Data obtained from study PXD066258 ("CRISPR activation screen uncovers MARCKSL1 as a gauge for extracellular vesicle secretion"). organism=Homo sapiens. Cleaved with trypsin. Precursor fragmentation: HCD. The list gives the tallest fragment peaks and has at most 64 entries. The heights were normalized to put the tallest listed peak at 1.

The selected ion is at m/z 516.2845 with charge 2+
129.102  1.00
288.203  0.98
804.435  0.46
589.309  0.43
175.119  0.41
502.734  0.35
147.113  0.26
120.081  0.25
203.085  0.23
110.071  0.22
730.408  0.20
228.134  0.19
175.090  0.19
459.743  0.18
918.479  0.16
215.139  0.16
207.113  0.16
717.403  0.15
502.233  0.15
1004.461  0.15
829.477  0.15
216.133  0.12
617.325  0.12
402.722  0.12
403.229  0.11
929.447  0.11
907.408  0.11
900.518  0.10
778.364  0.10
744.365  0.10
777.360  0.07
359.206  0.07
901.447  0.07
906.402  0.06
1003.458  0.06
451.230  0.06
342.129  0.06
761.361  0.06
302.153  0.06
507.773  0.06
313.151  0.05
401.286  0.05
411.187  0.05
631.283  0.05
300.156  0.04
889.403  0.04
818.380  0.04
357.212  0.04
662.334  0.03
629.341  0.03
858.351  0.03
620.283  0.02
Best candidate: LNSKWDLR
Match probability: 0.99
Mods: none
Mass error: -1.5 ppm
Intensity explained: 43%
Bonds covered: 7 of 7
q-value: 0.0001
Protein match: T-complex protein 1 subunit theta (CCT8, P50990)
Neutral mass: 1030.554 Da
Marked peaks:
129.102  1.00 "none"
288.203  0.98 "y2+"
804.435  0.46 "y6+"
589.309  0.43 "y4+"
175.119  0.41 "y1+"
502.734  0.35 "none"
147.113  0.26 "none"
120.081  0.25 "none"
203.085  0.23 "none"
110.071  0.22 "none"
730.408  0.20 "none"
228.134  0.19 "b2+"
175.090  0.19 "none"
459.743  0.18 "y7++"
918.479  0.16 "y7+"
215.139  0.16 "none"
207.113  0.16 "none"
717.403  0.15 "y5+"
502.233  0.15 "none"
1004.461  0.15 "none"
829.477  0.15 "none"
216.133  0.12 "internal-SK"
617.325  0.12 "none"
402.722  0.12 "y6++"
403.229  0.11 "y3+"
929.447  0.11 "none"
907.408  0.11 "none"
900.518  0.10 "none"
778.364  0.10 "none"
744.365  0.10 "b6+"
777.360  0.07 "none"
359.206  0.07 "y5++"
901.447  0.07 "y7-NH3+"
906.402  0.06 "none"
1003.458  0.06 "none"
451.230  0.06 "y7-NH3++"
342.129  0.06 "none"
761.361  0.06 "none"
302.153  0.06 "none"
507.773  0.06 "prec-NH3++"
313.151  0.05 "none"
401.286  0.05 "none"
411.187  0.05 "none"
631.283  0.05 "none"
300.156  0.04 "none"
889.403  0.04 "none"
818.380  0.04 "none"
357.212  0.04 "none"
662.334  0.03 "none"
629.341  0.03 "b5+"
858.351  0.03 "none"
620.283  0.02 "none"